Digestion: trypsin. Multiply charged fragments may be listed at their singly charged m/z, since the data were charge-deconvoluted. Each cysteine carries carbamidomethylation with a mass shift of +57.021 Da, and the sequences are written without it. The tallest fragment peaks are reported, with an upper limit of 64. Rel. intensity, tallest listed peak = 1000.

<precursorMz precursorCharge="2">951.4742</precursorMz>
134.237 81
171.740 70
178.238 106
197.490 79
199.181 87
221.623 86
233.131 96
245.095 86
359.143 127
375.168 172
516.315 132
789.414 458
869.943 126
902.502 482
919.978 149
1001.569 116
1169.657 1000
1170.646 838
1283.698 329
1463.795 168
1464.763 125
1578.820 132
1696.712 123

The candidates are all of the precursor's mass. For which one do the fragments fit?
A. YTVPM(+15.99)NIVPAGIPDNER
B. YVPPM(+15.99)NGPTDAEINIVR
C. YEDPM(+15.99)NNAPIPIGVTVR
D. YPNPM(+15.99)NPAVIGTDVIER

Candidate D: YPNPM(+15.99)NPAVIGTDVIER.

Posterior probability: 99%
Fragment annotation: [(233.131, "a2"), (245.095, "PM(+15.99) internal"), (359.143, "NPM(+15.99) internal"), (375.168, "b3"), (516.315, "y4"), (789.414, "y7"), (869.943, "y16^2+"), (902.502, "y8"), (1001.569, "y9"), (1169.657, "y11"), (1283.698, "y12"), (1463.795, "y14-CH4SO")]